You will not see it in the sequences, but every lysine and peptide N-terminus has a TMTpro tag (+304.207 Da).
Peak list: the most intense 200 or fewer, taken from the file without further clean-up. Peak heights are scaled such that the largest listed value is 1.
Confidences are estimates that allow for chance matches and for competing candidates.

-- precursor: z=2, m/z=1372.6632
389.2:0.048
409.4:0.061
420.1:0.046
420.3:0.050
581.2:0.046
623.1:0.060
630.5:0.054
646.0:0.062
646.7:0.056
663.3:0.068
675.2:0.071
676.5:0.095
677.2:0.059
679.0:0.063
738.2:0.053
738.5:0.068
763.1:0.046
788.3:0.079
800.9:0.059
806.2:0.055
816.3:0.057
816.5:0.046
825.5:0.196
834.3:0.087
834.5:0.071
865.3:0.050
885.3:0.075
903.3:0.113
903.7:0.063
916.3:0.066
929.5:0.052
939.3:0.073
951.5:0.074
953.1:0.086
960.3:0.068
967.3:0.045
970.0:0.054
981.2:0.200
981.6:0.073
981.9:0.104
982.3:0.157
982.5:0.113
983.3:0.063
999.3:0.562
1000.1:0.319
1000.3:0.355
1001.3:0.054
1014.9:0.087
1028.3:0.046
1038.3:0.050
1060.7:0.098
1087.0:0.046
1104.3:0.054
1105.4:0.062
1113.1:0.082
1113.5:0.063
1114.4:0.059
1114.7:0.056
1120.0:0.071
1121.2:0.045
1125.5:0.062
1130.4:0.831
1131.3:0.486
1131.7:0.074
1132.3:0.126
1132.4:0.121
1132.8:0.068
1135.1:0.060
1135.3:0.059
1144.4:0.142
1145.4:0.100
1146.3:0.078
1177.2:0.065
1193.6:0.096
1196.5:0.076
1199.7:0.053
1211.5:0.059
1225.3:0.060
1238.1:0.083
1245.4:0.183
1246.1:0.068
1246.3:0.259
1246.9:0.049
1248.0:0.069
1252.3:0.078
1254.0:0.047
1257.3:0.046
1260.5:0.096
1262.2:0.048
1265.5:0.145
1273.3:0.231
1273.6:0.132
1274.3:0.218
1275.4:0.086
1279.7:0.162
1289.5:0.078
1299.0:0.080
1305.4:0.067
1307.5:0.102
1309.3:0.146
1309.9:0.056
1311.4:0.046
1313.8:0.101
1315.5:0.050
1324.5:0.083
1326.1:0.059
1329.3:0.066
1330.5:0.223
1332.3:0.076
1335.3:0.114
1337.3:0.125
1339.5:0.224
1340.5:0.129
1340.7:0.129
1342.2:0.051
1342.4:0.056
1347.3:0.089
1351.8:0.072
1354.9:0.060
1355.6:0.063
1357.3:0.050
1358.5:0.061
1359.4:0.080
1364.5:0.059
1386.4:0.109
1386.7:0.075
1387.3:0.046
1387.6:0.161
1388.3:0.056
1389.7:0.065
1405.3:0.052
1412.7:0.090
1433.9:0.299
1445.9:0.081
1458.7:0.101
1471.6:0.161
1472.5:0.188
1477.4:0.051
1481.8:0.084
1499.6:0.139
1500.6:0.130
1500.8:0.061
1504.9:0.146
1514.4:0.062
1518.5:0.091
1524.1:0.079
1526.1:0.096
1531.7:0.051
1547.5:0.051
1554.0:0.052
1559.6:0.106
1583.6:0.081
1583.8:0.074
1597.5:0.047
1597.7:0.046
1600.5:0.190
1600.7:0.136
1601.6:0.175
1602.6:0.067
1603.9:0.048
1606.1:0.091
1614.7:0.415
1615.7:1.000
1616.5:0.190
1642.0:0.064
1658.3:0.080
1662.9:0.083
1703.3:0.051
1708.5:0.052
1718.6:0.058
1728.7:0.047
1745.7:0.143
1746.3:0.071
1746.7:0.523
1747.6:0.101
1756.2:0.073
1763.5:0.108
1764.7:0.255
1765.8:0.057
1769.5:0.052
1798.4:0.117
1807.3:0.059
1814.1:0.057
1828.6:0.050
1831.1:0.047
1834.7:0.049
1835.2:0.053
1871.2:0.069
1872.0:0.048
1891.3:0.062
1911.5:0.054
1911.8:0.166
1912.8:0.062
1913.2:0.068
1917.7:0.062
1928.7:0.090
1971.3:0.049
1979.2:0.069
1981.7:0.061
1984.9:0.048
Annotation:
y5	675.2
y6	788.3
y8	999.3
y9	1130.4
y10	1245.4
y12	1471.6
y13	1600.5
y14	1763.5
b1	420.1
b5	834.3
b6	981.2
b7	1144.4
b8	1273.3
b9	1386.4
b10	1499.6
b11	1614.7
b12	1745.7
y7-NH3	885.3
y13-NH3	1583.6
y14-NH3	1746.7
b5-H2O	816.3
b11-NH3	1597.7
b12-NH3	1728.7
a5	806.2
a14	1928.7
y8 isotope	1000.1
y9 isotope	1131.3
b7 isotope	1145.4
b10 isotope	1500.6
y14-NH3 isotope	1747.6
Leading candidate: DQQSAFYEILN(+0.98)MPNLNEEQR
Probability: 0.98
Alternatives: nothing close
PTMs: deamidation on N11 | Chemical formula: C112[13C]7H183N29[15N]2O41S | Calculated mass: 2743.3084 Da | Mass error: +1.3 ppm | Matched intensity: 28% | Bond coverage: 11 of 19 | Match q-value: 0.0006 | Protein's organism: Staphylococcus aureus

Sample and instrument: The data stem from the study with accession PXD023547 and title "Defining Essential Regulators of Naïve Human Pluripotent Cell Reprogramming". The analysed material came from Homo sapiens. The sample: material: pluripotent stem cell chromatin; extract: anti-PCGF3+5 chromatin immunoprecipitation (RIME). The protease here was trypsin. Data were collected with CID fragmentation on Orbitrap Fusion Lumos. Fragments were measured at unit resolution, so match them within 0.5 m/z.